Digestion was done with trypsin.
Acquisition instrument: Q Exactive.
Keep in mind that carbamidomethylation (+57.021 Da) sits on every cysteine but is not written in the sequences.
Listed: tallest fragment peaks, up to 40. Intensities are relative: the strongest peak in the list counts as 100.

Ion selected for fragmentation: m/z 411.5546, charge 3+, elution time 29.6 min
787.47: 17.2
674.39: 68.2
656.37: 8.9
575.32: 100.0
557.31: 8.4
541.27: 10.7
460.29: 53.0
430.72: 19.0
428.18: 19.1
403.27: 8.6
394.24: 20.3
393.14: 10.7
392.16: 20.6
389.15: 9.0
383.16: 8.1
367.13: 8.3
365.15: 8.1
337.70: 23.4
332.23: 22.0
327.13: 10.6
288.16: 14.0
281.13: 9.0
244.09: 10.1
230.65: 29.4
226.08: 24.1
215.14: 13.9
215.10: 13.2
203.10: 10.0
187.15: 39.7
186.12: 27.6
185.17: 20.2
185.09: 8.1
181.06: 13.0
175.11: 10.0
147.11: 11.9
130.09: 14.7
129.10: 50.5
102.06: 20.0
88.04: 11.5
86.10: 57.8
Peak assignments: 86.10 imm(L/I); 88.04 imm(D); 102.06 a1; 129.10 y1-H2O; 130.09 y1-NH3; 147.11 y1; 175.11 internal TT-CO; 185.09 internal TT-H2O; 186.12 internal GK; 187.15 internal TI-CO; 203.10 internal TT; 215.10 internal VD; 215.14 internal TI; 226.08 b2-H2O; 230.65 y5^2; 244.09 b2; 288.16 y6^2; 327.13 b3-H2O; 332.23 y3; 337.70 y7^2; 394.24 y8^2; 403.27 y4; 428.18 b4-H2O; 460.29 y5; 541.27 b5-H2O; 557.31 y6-H2O; 575.32 y6; 656.37 y7-H2O; 674.39 y7; 787.47 y8
Match: ENTTIVDGAGKK, firm
Calculated monoisotopic mass: 1231.6408 Da
Bond coverage: 8 of 11
Measured neutral mass: 1231.642 Da
Order not shown by the fragments: E1-N2, G10-K11